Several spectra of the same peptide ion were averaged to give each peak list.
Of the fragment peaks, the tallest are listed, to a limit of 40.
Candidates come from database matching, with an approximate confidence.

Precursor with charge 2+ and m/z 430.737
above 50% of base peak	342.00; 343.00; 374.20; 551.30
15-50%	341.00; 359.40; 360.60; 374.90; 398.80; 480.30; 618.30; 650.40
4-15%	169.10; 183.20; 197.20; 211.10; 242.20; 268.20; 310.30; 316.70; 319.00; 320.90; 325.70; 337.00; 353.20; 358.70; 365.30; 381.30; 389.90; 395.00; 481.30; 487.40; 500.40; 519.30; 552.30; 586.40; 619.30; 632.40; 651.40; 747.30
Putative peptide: LPVAGTM(ox)R
Estimated probability: 99%
Alternative assignments: none
Molecular formula: C36H65N11O11S | Monoisotopic mass: 859.4586 Da | Cleavages seen: 4 of 7 | Source protein: Aminopeptidase 1 (ape1, Q9USX1) | Location: 808-815 | Taxon: Schizosaccharomyces pombe | Stretches of unproven order: G5-R8
Interpreted peaks: 183.20: a_2, 211.10: b_2, 310.30: b_3, 325.70: y_6++, 374.20: y_7++, 381.30: b_4, 480.30: y_4, 481.30: y_4 13C, 551.30: y_5, 552.30: y_5 13C, 632.40: y_6-H2O, 650.40: y_6, 651.40: y_6 13C, 747.30: y_7

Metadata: Sample source (organism): Schizosaccharomyces pombe. Fragmentation mode: CID. MS2 resolution: low (0.5 m/z tolerance).